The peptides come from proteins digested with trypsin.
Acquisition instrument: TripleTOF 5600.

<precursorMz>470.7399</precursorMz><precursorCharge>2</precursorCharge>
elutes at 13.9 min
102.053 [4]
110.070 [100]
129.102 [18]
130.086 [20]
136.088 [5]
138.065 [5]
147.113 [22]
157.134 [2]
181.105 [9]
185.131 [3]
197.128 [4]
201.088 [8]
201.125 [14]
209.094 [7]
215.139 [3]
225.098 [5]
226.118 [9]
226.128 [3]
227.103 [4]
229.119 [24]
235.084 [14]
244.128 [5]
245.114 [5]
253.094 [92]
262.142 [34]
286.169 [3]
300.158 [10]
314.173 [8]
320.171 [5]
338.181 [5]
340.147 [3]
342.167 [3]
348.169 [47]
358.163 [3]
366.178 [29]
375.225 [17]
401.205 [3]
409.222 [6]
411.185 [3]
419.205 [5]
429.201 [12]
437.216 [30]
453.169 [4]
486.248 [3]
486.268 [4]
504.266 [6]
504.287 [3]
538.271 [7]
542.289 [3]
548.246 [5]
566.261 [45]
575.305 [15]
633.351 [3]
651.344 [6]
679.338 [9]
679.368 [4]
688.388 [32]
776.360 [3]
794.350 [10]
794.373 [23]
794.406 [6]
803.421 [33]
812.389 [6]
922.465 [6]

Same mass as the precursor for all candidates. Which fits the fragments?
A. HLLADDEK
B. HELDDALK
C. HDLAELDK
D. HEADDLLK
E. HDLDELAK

Best fit: C

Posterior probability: 99%
Fragment ions: Imm-H at 110.070, b2 at 253.094, b3-18 at 348.169, b5 at 566.261, y2 at 262.142, y7 at 803.421, y6 at 688.388, b4 at 437.216, b3 at 366.178, internal DL at 229.119, b7 at 794.373, y1 at 147.113, y1-17 at 130.086, y1-18 at 129.102, y3 at 375.225, y5 at 575.305, internal DL-28 at 201.125, b2-18 at 235.084, internal DLAE at 429.201, internal DLA at 300.158, b6 at 679.338, internal AE at 201.088, internal LAE at 314.173, y4 at 504.266, a6 at 651.344, a4 at 409.222, y2-18 at 244.128, a2 at 225.098, b5-18 at 548.246, b4-18 at 419.205, y2-17 at 245.114, a3 at 338.181, internal LA at 185.131, internal ELD at 358.163, b7-18 at 776.360, y4-18 at 486.248, internal LA-28 at 157.134